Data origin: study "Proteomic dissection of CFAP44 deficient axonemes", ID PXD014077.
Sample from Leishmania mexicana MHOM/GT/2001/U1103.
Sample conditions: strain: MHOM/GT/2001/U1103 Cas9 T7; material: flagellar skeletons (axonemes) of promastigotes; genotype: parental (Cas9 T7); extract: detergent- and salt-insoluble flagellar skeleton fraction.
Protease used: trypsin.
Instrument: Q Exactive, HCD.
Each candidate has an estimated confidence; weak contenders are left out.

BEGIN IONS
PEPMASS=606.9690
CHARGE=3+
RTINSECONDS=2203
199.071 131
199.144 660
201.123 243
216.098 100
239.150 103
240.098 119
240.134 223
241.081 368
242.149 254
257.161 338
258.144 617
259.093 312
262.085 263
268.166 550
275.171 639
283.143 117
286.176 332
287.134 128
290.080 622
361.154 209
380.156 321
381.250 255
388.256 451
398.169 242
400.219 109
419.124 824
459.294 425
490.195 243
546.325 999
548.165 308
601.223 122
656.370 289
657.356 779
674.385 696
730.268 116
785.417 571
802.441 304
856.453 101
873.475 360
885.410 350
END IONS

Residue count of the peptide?
A total of 16 residues.

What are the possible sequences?
VVSIC[Carbamidomethyl]EEEAQQSALQK
Probability correct: 99%

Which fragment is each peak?
275.17 -> y2; 388.26 -> y3; 459.29 -> y4; 546.33 -> y5; 674.39 -> y6; 802.44 -> y7; 873.48 -> y8; 199.14 -> b2; 286.18 -> b3; 257.16 -> y2-H2O; 258.14 -> y2-NH3; 656.37 -> y6-H2O; 657.36 -> y6-NH3; 785.42 -> y7-NH3; 856.45 -> y8-NH3; 268.17 -> b3-H2O; 381.25 -> b4-H2O; 201.12 -> internal SI; 216.10 -> internal QS; 241.08 -> internal EE-H2O; 242.15 -> internal LQ; 259.09 -> internal EE; 262.09 -> internal C[Carbamidomethyl]E-CO; 287.13 -> internal QSA; 290.08 -> internal C[Carbamidomethyl]E; 361.15 -> internal SIC[Carbamidomethyl]; 400.22 -> internal QSAL; 419.12 -> internal C[Carbamidomethyl]EE; 490.20 -> internal SIC[Carbamidomethyl]E; 548.17 -> internal C[Carbamidomethyl]EEE

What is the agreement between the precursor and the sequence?
Calc. m/z 606.9683, error +1.2 ppm.

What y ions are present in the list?
y2, y3, y4, y5, y6, y7 and y8.

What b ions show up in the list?
b2 and b3.

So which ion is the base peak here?
The m/z 546.325 peak is y5, meaning the last 5 residues (SALQK), charge 1+.